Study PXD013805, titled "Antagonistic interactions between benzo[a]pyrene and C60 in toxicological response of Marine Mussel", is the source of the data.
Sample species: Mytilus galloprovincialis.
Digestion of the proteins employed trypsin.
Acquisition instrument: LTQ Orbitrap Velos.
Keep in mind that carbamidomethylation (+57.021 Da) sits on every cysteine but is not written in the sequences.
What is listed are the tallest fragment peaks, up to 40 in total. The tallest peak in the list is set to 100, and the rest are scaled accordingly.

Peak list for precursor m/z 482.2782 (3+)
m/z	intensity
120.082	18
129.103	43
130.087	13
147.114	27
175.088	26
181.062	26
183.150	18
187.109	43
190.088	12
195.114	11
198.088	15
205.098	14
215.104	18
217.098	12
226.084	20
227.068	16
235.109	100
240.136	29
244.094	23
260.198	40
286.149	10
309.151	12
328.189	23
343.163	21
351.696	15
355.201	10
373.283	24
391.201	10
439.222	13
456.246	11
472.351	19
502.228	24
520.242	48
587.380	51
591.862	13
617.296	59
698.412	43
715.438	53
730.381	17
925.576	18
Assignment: DFKEPLQDVLLK (99%)
Mods: none
Formula: C67H109N15O20
Monoisotopic mass: 1443.7973 Da
Precursor error: +10.7 ppm
Bond coverage: 10 of 11
Source protein: Alcohol dehydrogenase-like C-terminal domain-containing protein (MGAL_10B040355, A0A8B6EK77)
Position in protein: 86-97
Peak annotations:
120.082 immonium F
129.103 y1-H2O
130.087 y1-NH3
147.114 y1
187.109 int(DV-CO)
215.104 int(DV)
235.109 a2
244.094 int(QD)
260.198 y2
309.151 b5++
328.189 int(DVL)
343.163 int(QDV)
355.201 int(KEP)
373.283 y3
391.201 b3
456.246 int(LQDV)
472.351 y4
502.228 b4-H2O
520.242 b4
587.380 y5
591.862 y10++
617.296 b5
698.412 y6-NH3
715.438 y6
730.381 b6
925.576 y8